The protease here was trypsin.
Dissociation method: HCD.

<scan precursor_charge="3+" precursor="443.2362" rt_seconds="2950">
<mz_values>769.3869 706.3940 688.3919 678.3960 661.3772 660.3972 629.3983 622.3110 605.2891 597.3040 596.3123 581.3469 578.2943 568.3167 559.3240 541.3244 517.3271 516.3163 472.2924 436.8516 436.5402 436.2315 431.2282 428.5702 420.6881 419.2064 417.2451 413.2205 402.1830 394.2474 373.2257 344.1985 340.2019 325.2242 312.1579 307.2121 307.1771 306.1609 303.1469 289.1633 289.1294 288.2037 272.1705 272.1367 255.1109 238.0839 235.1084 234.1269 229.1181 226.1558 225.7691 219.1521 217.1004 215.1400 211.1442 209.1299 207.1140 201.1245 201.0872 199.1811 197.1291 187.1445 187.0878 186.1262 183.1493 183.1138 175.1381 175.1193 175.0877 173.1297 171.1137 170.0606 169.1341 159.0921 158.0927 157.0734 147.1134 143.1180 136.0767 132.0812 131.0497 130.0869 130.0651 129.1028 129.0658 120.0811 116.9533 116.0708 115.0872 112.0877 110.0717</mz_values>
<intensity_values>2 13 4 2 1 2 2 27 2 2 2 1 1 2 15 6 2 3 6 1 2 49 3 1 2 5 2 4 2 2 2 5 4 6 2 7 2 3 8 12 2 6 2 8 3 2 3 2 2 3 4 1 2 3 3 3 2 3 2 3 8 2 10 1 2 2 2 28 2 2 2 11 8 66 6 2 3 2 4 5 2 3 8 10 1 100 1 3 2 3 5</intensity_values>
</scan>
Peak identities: 175.1193: y1+; 289.1633: y2+; 436.2315: y3+; 622.3110: y4+; 769.3869: y5+; 226.1558: b2+; 325.2242: b3+; 472.2924: b4+; 559.3240: b5+; 706.3940: b6+; 158.0927: y1-NH3+; 272.1367: y2-NH3+; 419.2064: y3-NH3+; 605.2891: y4-NH3+; 303.1469: y4-NH3++; 209.1299: b2-NH3+; 307.2121: b3-H2O+; 678.3960: a6+; 169.1341: int(PV-CO); 197.1291: int(PV); 207.1140: int(FS-CO); 235.1084: int(FS); 344.1985: int(PVF); 431.2282: int(PVFS); 578.2943: int(PVFSF); 112.0877: imm. R-NH3; 120.0811: imm. F; 159.0921: imm. W
Peptide: KPVFSFWFNR (99%)
Mods: none; Molecular formula: C67H90N16O13; Share of listed intensity explained: 69%; Cleavages seen: 8 of 9; Order not shown by the fragments: K1-P2